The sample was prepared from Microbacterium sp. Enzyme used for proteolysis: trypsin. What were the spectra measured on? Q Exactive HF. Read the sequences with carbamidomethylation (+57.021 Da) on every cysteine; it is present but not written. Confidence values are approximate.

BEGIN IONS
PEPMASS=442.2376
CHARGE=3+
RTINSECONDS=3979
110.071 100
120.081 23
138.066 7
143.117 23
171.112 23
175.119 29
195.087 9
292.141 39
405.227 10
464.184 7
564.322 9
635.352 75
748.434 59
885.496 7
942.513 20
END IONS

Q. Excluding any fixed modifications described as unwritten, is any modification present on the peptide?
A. The answer is no.

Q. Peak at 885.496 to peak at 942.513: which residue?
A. The observed gap, 57.017, agrees with the residue mass of glycine (G), 57.021.

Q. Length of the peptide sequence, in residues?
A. 12 residues long.

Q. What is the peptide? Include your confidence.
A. LGDPGHIAELFR
Match probability: 99%

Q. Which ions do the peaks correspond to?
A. 110.07 is Imm-H | 120.08 is Imm-F | 143.12 is a2 | 171.11 is b2 | 175.12 is y1 | 195.09 is int GH | 292.14 is int PGH | 405.23 is int PGHI | 635.35 is y5 | 748.43 is y6 | 885.50 is y7 | 942.51 is y8

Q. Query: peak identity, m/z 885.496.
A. The signal at m/z 885.496 is annotated y7: the last 7 residues (HIAELFR), charge 1+.

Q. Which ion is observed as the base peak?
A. m/z 110.071 is due to Imm-H, that is, the immonium ion of histidine.

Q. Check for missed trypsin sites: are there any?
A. No missed sites.

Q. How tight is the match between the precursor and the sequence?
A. The error is -1.9 ppm relative to the theoretical m/z of 442.2385.